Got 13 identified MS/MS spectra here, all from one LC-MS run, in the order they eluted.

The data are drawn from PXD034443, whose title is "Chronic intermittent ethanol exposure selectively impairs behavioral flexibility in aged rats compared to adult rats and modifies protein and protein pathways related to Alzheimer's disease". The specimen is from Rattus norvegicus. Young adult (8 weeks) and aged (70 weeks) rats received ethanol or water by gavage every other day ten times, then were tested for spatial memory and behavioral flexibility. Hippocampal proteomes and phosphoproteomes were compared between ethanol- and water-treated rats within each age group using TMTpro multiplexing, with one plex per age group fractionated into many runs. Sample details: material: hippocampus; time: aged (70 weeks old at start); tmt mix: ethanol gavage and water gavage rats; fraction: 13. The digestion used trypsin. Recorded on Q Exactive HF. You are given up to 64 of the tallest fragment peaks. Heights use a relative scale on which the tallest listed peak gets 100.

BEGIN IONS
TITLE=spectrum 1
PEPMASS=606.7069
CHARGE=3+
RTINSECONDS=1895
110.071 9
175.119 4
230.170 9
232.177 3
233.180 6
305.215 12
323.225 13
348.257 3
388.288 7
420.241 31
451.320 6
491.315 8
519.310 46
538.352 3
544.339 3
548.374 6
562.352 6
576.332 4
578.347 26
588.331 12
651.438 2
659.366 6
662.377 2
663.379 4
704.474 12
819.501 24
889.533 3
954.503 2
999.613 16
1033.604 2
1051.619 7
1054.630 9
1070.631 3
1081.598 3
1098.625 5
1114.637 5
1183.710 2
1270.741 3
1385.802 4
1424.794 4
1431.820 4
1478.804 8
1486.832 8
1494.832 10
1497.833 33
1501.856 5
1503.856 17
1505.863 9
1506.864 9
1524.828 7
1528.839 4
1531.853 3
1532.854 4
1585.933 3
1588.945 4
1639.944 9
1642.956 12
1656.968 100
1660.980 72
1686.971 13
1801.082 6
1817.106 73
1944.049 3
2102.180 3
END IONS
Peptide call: (+304.21)-K(+304.21)FDDRPK(+304.21)
How sure: probable, 90%
Annotation:
mz,ion
451.320,y1
548.374,y2
704.474,y3
819.501,y4
1081.598,y6
999.613,b3
1114.637,b4
1270.741,b5
305.215,cleaved tag

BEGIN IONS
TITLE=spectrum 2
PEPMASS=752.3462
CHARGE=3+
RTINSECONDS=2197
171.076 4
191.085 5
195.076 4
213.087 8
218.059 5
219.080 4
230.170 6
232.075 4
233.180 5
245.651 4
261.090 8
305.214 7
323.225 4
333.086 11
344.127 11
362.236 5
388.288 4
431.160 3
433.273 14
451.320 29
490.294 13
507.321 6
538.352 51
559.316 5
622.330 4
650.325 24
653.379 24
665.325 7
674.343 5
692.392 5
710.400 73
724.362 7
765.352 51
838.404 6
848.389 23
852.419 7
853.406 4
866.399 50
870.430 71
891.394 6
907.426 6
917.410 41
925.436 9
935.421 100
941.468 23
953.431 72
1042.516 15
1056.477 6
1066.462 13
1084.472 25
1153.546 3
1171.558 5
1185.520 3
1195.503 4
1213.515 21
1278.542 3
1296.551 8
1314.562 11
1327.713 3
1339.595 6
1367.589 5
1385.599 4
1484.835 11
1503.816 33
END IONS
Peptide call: (+304.21)-GAGC(+57.02)DTSMETAC(+57.02)GDSK(+304.21)
How sure: secure, 99%
Annotation:
mz,ion
451.320,y1
538.352,y2
653.379,y3
710.400,y4
870.430,y5
941.468,y6
1042.516,y7
1171.558,y8
362.236,b1
433.273,b2
490.294,b3
650.325,b4
765.352,b5
866.399,b6
953.431,b7
1084.472,b8
1213.515,b9
1314.562,b10
1385.599,b11
692.392,y4-H2O
852.419,y5-H2O
853.406,y5-NH3
1153.546,y8-H2O
848.389,b6-H2O
935.421,b7-H2O
1066.462,b8-H2O
1195.503,b9-H2O
1296.551,b10-H2O
1367.589,b11-H2O
622.330,a4
838.404,a6
925.436,a7
1056.477,a8
1185.520,a9
191.085,internal-SM-CO
218.059,internal-GC(+57.02)
219.080,internal-SM
232.075,internal-AC(+57.02)
261.090,internal-ME
333.086,internal-GC(+57.02)D
305.214,cleaved tag

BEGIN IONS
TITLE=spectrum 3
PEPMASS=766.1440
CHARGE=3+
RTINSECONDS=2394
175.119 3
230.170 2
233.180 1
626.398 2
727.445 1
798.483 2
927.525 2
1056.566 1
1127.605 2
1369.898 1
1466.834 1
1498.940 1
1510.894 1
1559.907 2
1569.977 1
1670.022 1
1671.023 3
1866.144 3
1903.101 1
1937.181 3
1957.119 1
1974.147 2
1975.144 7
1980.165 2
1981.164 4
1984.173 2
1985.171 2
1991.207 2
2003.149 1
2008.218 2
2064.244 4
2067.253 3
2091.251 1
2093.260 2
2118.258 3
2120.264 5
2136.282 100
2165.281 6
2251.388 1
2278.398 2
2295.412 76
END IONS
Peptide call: (+304.21)-K(+304.21)K(+304.21)AEEATPVAALR
How sure: probable, 90%
Annotation:
mz,ion
175.119,y1
626.398,y6
727.445,y7
798.483,y8
927.525,y9
1056.566,y10
1127.605,y11
1559.907,y12
1369.898,b4
1498.940,b5
1569.977,b6
1671.023,b7
1991.207,b11-H2O

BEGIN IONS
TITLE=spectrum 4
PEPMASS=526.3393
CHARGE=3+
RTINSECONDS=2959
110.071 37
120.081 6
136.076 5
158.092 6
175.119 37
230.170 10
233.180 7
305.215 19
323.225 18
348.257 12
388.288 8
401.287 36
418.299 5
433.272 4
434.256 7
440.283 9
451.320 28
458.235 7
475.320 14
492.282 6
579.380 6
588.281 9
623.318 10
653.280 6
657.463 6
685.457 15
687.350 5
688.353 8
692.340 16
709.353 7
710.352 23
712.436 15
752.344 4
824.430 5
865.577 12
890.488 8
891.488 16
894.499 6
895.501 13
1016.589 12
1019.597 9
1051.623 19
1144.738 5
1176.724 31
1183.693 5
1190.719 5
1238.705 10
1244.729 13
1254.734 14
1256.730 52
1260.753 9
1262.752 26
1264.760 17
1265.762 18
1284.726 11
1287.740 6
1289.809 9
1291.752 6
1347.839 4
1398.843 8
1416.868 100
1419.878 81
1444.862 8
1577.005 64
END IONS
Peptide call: (+304.21)-QK(+304.21)PVDLLR
How sure: secure, 99%
Annotation:
mz,ion
175.119,y1
401.287,y3
712.436,y6
1144.738,y7
433.272,b1
865.577,b2
1176.724,b5
1289.809,b6
158.092,y1-NH3
1577.005,precursor
305.215,cleaved tag

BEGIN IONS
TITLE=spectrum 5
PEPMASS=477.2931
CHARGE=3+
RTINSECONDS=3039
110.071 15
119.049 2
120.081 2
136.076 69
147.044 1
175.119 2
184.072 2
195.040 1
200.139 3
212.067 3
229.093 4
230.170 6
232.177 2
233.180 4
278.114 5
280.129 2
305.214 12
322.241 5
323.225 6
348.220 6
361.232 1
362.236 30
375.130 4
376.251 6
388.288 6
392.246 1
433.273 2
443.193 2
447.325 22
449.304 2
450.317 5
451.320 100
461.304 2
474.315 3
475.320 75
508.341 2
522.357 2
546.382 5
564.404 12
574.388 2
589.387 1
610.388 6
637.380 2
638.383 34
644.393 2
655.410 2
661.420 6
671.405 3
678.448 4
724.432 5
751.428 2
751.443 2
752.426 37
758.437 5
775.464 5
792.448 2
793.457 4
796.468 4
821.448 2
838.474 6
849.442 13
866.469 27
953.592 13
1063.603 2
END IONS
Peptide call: (+304.21)-GIYNNIK(+304.21)
How sure: secure, 98%
Annotation:
mz,ion
451.320,y1
564.404,y2
678.448,y3
362.236,b1
475.320,b2
638.383,b3
752.426,b4
866.469,b5
661.420,y3-NH3
775.464,y4-NH3
849.442,b5-NH3
447.325,a2
610.388,a3
724.432,a4
838.474,a5
229.093,internal-NN
278.114,internal-YN
136.076,Imm-Y
305.214,cleaved tag

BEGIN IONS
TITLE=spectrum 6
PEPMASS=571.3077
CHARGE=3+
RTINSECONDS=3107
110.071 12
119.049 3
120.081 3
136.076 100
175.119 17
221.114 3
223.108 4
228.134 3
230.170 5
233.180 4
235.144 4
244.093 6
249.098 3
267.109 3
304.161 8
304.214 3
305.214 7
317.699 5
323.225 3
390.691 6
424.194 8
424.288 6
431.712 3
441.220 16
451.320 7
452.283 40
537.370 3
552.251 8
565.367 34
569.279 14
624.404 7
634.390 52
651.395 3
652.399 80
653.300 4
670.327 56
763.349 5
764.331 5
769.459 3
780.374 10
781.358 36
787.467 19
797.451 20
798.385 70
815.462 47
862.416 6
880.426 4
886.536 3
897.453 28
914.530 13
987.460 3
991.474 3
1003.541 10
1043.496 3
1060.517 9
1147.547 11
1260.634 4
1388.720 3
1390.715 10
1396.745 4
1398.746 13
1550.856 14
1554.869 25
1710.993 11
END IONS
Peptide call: (+304.21)-FLSYVQTQHER
How sure: secure, 99%
Annotation:
mz,ion
175.119,y1
304.161,y2
441.220,y3
221.114,y3^2
569.279,y4
670.327,y5
798.385,y6
897.453,y7
1060.517,y8
1147.547,y9
1260.634,y10
452.283,b1
565.367,b2
652.399,b3
815.462,b4
914.530,b5
424.194,y3-NH3
552.251,y4-NH3
653.300,y5-NH3
780.374,y6-H2O
781.358,y6-NH3
390.691,y6-H2O^2
880.426,y7-NH3
1043.496,y8-NH3
634.390,b3-H2O
797.451,b4-H2O
424.288,a1
537.370,a2
624.404,a3
787.467,a4
886.536,a5
228.134,internal-VQ
249.098,internal-HE-H2O
267.109,internal-HE
110.071,Imm-H
120.081,Imm-F
136.076,Imm-Y
305.214,cleaved tag

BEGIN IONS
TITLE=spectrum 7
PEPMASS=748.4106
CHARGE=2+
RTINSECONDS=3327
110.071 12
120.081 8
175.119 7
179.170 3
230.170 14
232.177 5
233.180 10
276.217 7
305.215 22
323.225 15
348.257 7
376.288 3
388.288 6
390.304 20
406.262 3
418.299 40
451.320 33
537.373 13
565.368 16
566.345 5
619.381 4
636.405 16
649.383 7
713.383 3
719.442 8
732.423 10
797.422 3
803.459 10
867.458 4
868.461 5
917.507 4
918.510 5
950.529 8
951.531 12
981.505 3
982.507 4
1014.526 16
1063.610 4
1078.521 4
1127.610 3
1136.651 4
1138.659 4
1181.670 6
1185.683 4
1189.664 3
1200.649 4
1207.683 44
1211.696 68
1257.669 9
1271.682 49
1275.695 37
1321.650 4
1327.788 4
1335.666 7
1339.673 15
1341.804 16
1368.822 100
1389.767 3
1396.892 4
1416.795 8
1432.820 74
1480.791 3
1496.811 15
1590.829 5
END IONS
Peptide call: (+304.21)-IFAM(+15.99)M(+15.99)DK(+304.21)
How sure: secure, 99%
Annotation:
mz,ion
451.320,y1
566.345,y2
713.383,y3
1078.521,y6
418.299,b1
565.368,b2
636.405,b3
649.383,y3-CH4SO
867.458,y5-CH4SO
1014.526,y6-CH4SO
719.442,b4-CH4SO
981.505,b6-CH4SO
390.304,a1
537.373,a2
120.081,Imm-F
305.215,cleaved tag
982.507,b6-CH4SO 13C

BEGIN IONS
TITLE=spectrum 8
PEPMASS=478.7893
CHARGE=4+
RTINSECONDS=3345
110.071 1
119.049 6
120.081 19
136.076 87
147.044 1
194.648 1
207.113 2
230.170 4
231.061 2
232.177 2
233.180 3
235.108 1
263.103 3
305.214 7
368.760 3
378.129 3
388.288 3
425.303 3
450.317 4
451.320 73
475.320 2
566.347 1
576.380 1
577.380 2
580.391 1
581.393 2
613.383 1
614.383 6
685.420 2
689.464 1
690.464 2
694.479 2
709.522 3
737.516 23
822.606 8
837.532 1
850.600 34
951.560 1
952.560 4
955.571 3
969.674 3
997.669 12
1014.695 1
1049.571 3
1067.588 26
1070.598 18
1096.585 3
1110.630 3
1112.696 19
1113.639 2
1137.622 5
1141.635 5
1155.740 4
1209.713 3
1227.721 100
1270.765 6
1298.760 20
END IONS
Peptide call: (+304.21)-K(+304.21)IFDDAYK(+304.21)
How sure: secure, 99%
Annotation:
mz,ion
451.320,y1
614.383,y2
685.420,y3
737.516,b1
850.600,b2
997.669,b3
1112.696,b4
1227.721,b5
1298.760,b6
1209.713,b5-H2O
709.522,a1
822.606,a2
969.674,a3
1270.765,a6
207.113,internal-AY-CO
231.061,internal-DD
235.108,internal-AY
263.103,internal-FD
378.129,internal-FDD
120.081,Imm-F
136.076,Imm-Y
305.214,cleaved tag

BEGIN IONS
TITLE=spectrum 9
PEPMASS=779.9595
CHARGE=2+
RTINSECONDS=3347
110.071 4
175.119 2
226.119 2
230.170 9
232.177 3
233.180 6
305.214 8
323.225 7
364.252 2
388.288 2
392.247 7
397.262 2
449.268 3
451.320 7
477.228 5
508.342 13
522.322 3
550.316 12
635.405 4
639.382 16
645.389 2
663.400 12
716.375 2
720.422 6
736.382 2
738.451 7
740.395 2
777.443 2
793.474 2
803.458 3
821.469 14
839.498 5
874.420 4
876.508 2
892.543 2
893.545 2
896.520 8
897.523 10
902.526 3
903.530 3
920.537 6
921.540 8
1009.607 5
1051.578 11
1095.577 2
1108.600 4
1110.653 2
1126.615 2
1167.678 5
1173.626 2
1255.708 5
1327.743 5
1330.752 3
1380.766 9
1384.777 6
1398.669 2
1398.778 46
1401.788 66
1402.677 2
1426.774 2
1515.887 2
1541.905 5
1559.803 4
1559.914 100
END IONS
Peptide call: (+304.21)-SGTIGTVMGK(+304.21)
How sure: secure, 99%
Annotation:
mz,ion
451.320,y1
508.342,y2
639.382,y3
738.451,y4
839.498,y5
896.520,y6
1009.607,y7
1110.653,y8
1167.678,y9
392.247,b1
449.268,b2
550.316,b3
663.400,b4
720.422,b5
821.469,b6
920.537,b7
1051.578,b8
1108.600,b9
645.389,b4-H2O
803.458,b6-H2O
902.526,b7-H2O
364.252,a1
522.322,a3
635.405,a4
793.474,a6
892.543,a7
305.214,cleaved tag
893.545,a7 13C
897.523,y6 13C
903.530,b7-H2O 13C

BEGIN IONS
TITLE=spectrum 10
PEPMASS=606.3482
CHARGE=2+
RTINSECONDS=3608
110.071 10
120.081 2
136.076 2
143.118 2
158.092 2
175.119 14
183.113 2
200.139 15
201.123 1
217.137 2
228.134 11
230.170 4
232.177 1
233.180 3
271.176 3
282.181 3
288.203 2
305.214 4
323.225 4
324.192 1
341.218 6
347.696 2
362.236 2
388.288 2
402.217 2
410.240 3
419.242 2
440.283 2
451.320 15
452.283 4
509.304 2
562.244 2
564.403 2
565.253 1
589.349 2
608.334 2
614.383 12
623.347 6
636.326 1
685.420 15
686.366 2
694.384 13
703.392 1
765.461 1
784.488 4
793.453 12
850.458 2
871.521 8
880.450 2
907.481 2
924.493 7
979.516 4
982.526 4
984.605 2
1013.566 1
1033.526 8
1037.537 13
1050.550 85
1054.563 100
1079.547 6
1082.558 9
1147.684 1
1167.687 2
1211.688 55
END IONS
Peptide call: (+304.21)-GFNAVMIR
How sure: probable, 90%
Annotation:
mz,ion
175.119,y1
288.203,y2
419.242,y3
589.349,y5
703.392,y6
850.458,y7
362.236,b1
509.304,b2
623.347,b3
694.384,b4
793.453,b5
924.493,b6
158.092,y1-NH3
271.176,y2-NH3
402.217,y3-NH3
686.366,y6-NH3
765.461,a5
1211.688,precursor
120.081,Imm-F
305.214,cleaved tag

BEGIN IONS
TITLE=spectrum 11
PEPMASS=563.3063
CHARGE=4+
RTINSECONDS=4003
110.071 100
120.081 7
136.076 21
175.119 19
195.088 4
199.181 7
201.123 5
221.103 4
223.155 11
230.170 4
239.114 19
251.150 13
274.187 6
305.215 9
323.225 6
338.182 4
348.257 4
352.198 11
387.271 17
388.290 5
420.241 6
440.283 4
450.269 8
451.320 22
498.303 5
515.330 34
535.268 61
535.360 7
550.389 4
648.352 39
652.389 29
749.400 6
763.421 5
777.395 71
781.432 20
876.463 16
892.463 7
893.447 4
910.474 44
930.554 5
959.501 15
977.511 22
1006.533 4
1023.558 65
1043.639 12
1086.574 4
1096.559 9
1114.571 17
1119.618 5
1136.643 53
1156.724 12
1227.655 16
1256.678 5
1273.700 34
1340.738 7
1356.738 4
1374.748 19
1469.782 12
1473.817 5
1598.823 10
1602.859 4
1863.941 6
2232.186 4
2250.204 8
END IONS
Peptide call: (+304.21)-DDLEVTHLIEEHQLVR
How sure: secure, 99%
Annotation:
mz,ion
175.119,y1
274.187,y2
387.271,y3
515.330,y4
652.389,y5
781.432,y6
910.474,y7
1023.558,y8
1136.643,y9
1273.700,y10
1374.748,y11
1473.817,y12
1602.859,y13
420.241,b1
535.268,b2
648.352,b3
777.395,b4
876.463,b5
977.511,b6
1114.571,b7
1227.655,b8
1340.738,b9
1469.782,b10
1598.823,b11
1863.941,b13
498.303,y4-NH3
763.421,y6-H2O
892.463,y7-H2O
893.447,y7-NH3
1006.533,y8-NH3
1119.618,y9-NH3
1256.678,y10-NH3
1356.738,y11-H2O
959.501,b6-H2O
1096.559,b7-H2O
749.400,a4
1086.574,a7
2250.204,precursor
201.123,internal-VT
221.103,internal-TH-H2O
223.155,internal-HL-CO
239.114,internal-TH
251.150,internal-HL
338.182,internal-VTH
352.198,internal-THL
110.071,Imm-H
305.215,cleaved tag

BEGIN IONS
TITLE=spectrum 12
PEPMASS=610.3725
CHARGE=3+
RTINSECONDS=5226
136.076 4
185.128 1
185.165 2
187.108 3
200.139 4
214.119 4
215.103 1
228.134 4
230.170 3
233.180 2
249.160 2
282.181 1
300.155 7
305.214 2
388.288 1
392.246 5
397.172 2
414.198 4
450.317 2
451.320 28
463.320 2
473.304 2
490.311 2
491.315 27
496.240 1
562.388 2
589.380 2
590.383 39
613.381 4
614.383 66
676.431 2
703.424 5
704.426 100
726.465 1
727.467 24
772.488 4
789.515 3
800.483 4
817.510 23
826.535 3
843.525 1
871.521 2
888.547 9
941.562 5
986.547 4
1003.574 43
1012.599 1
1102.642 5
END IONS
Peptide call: (+304.21)-SVVNLADVIYK(+304.21)
How sure: secure, 99%
Annotation:
mz,ion
451.320,y1
614.383,y2
727.467,y3
826.535,y4
941.562,y5
1012.599,y6
392.246,b1
491.315,b2
590.383,b3
704.426,b4
817.510,b5
888.547,b6
1003.574,b7
1102.642,b8
473.304,b2-H2O
800.483,b5-NH3
871.521,b6-NH3
986.547,b7-NH3
463.320,a2
562.388,a3
676.431,a4
789.515,a5
185.128,internal-LA
187.108,internal-DV-CO
200.139,internal-NL-CO
214.119,internal-VN
215.103,internal-DV
228.134,internal-NL
300.155,internal-LAD
414.198,internal-NLAD
136.076,Imm-Y
305.214,cleaved tag

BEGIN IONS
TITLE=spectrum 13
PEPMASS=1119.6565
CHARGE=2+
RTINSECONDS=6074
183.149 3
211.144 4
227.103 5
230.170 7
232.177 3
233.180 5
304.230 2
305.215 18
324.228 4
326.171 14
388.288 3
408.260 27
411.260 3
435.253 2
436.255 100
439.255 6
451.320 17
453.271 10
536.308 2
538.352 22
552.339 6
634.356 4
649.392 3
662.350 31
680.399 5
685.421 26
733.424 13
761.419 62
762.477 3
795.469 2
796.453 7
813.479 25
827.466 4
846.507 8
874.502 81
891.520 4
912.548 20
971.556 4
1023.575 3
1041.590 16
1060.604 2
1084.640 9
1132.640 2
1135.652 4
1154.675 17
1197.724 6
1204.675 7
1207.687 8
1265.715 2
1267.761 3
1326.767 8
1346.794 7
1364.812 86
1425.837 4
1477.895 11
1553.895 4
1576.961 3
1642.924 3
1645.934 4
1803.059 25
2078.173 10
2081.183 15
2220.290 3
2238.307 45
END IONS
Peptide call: (+304.21)-MPEVIPILEVQFSK(+304.21)
How sure: secure, 99%
Annotation:
mz,ion
451.320,y1
538.352,y2
685.421,y3
813.479,y4
912.548,y5
1041.590,y6
1154.675,y7
1267.761,y8
1364.812,y9
1477.895,y10
1576.961,y11
1803.059,y13
436.255,b1
662.350,b3
761.419,b4
874.502,b5
971.556,b6
1084.640,b7
1197.724,b8
1326.767,b9
1425.837,b10
1553.895,b11
795.469,y4-H2O
796.453,y4-NH3
1023.575,y6-H2O
1346.794,y9-H2O
408.260,a1
634.356,a3
733.424,a4
846.507,a5
2238.307,precursor
183.149,internal-IP-CO
211.144,internal-IP
227.103,internal-PE
324.228,internal-IPI
326.171,internal-PEV
439.255,internal-PEVI
453.271,internal-PILE
536.308,internal-PEVIP
552.339,internal-PILEV
649.392,internal-PEVIPI
680.399,internal-PILEVQ
305.215,cleaved tag